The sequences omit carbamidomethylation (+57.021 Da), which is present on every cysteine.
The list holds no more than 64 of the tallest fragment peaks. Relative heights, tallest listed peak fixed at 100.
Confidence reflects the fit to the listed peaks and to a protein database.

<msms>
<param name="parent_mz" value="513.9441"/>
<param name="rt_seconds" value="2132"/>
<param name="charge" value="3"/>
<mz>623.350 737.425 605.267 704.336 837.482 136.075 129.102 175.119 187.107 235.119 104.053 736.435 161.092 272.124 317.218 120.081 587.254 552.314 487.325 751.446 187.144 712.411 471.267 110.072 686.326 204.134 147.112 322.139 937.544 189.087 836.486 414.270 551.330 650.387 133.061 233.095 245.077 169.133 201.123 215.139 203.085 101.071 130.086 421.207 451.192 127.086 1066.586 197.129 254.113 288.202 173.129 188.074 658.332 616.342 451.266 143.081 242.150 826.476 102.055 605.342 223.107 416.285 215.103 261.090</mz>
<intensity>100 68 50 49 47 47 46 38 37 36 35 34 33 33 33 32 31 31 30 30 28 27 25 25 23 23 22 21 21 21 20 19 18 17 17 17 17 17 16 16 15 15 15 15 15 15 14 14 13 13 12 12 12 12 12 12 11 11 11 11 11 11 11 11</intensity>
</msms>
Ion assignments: 147.112 (y1 +K), 204.134 (y2 +G), 317.218 (y3 +L), 416.285 (y4 +V), 487.325 (y5 +A), 650.387 (y6 +Y), 737.425 (y7 +S), 836.486 (y8 +V), 235.119 (b2 +HP), 451.192 (b4 +SE), 605.267 (b6 +PG), 704.336 (b7 +V), 129.102 (y1-H2O), 130.086 (y1-NH3), 187.107 (y2-NH3), 587.254 (b6-H2O), 686.326 (b7-H2O), 322.139 (internal SYA), 421.207 (internal VSYA), 102.055 (Imm-E), 110.072 (Imm-H), 136.075 (Imm-Y)
Putative peptide: HPSEPGVVSYAVLGK
Estimated probability: 99%
Modified residues: none
Molecular formula: C70H110N18O21
Calculated mass: 1538.8093 Da
Error: +0.8 ppm
Cleavages seen: 11 of 14
Protein match: Conserved protein (Rv3705c, I6XI06)
Position in protein: 26-40
Taxon: Mycobacterium tuberculosis
Measured neutral mass: 1538.810 Da
Stretches of unproven order: H1-P2, S3-E4, P5-G6

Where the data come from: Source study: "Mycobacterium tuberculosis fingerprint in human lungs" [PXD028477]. Organisms in this study: Homo sapiens and Mycobacterium tuberculosis H37Rv. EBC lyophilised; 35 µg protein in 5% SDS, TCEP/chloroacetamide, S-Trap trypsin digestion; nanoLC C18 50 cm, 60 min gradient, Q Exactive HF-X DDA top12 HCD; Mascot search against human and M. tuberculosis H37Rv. Recorded for this sample: material: exhaled breath condensate; extract: total protein, trypsin digest. The digesting enzyme was trypsin. The measurements were made on Q Exactive HF-X.